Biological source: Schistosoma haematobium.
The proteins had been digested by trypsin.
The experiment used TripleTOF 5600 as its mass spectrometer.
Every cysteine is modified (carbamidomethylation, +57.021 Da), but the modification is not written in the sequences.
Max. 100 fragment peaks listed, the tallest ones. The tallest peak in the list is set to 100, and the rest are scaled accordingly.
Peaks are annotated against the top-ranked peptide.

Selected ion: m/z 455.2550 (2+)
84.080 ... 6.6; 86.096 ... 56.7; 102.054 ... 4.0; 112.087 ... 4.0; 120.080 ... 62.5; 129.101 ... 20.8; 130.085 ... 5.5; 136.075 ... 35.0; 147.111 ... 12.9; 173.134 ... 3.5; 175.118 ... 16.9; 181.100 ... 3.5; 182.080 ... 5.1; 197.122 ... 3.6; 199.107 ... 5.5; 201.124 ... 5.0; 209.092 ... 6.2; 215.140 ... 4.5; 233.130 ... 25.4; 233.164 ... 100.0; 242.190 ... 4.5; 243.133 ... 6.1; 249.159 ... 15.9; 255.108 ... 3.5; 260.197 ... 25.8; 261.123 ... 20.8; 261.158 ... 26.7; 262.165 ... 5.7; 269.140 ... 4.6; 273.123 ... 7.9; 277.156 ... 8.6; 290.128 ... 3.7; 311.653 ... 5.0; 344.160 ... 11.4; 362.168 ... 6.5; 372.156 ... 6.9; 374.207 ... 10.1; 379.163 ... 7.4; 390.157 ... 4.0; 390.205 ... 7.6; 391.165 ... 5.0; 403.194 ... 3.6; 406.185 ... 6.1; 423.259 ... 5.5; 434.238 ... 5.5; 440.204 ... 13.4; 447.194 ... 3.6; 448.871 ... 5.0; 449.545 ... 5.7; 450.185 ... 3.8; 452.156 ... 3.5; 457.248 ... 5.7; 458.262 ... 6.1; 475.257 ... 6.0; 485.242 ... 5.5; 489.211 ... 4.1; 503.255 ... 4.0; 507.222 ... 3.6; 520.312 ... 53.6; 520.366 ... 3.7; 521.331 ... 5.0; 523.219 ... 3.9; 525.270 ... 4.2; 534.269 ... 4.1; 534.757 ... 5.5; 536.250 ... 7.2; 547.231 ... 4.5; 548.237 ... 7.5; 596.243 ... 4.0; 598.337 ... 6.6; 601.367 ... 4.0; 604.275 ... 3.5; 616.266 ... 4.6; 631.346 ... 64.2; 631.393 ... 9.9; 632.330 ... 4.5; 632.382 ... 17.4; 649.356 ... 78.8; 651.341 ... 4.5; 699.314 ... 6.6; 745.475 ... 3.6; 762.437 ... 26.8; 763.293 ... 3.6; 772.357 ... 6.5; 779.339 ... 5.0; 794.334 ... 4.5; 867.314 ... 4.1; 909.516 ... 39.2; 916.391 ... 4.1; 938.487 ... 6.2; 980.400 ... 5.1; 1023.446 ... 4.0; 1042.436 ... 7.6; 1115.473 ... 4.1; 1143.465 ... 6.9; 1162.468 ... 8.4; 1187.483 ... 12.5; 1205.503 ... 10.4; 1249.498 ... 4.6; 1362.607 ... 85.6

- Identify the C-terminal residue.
  The residue is lysine (K).

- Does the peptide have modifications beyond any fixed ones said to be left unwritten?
  No, there is none to report.

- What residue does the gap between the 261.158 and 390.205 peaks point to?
  A gap of 129.047 fits glutamate (E), residue mass 129.043.

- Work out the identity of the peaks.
  84.080 is K-NH3 immonium, 86.096 is L/I immonium, 102.054 is E immonium, 120.080 is F immonium, 129.101 is y1-H2O, 130.085 is y1-NH3, 136.075 is Y immonium, 147.111 is y1, 215.140 is int IE-CO, 233.130 is int PY-CO, 233.164 is a2, 243.133 is int IE, 249.159 is int YL-CO, 260.197 is y2, 261.123 is int PY, 261.158 is b2, 277.156 is int YL, 374.207 is int PYL, 390.205 is b3, 423.259 is y3, 520.312 is y4, 631.346 is y5-H2O, 632.330 is y5-NH3, 649.356 is y5, 762.437 is y6

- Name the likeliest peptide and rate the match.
  FIEPYLK [high]

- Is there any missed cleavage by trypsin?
  No missed sites.

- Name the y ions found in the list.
  y1, y2, y3, y4, y5 and y6.

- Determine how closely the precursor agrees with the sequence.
  Theoretical m/z 455.2577; mass error -5.8 ppm.

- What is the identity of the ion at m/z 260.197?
  m/z 260.197 is due to y2, that is, the last 2 residues (LK), charge 1+.